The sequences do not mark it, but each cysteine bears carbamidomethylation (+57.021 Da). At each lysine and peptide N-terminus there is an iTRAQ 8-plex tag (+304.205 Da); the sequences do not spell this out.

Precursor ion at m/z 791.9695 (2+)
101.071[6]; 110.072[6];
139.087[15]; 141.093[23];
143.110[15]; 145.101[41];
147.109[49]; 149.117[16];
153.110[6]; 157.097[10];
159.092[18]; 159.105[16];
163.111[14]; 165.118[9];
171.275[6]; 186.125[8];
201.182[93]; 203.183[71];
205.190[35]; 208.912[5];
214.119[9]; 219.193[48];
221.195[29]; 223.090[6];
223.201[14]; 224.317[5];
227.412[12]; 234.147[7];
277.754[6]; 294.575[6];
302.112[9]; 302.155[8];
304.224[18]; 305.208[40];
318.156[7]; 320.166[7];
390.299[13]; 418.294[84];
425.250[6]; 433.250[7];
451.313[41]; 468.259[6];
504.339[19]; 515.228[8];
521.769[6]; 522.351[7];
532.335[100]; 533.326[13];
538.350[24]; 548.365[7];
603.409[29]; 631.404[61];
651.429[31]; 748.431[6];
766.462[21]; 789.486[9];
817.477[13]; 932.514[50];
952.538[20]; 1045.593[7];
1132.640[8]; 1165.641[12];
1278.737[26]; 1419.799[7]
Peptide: LNVWDLSK
Estimated probability: 99%
PTMs: only the fixed ones
Molecular formula: C59[13C]14H119N17[15N]2O19
Share of listed intensity explained: 47%
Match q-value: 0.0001
Neutral mass: 1581.924 Da
Peaks accounted for:
159.092 → imm(W)
214.119 → int NV
302.112 → int WD
305.208 → whole tag
390.299 → a1+
418.294 → b1+
451.313 → y1+
468.259 → y5-NH3++
504.339 → a2+
532.335 → b2+
538.350 → y2+
603.409 → a3+
631.404 → b3+
651.429 → y3+
766.462 → y4+
789.486 → a4+
817.477 → b4+
932.514 → b5+
952.538 → y5+
1045.593 → b6+
1132.640 → b7+
1165.641 → y7+

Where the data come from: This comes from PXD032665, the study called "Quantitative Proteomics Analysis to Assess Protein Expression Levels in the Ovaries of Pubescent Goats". The sample analysed here came from Capra hircus. The study compares ovarian protein abundance between prepubertal and pubertal goats of an indigenous breed to find proteins linked to puberty onset. Left ovaries from three prepubertal and three pubertal goats were labelled with iTRAQ, pooled and analysed together by LC-MS/MS. Sample details: strain: Anhui white goat; material: ovary; itraq mix: prepubertal and pubertal ovaries. Digestion: trypsin. MS instrument: Q Exactive HF.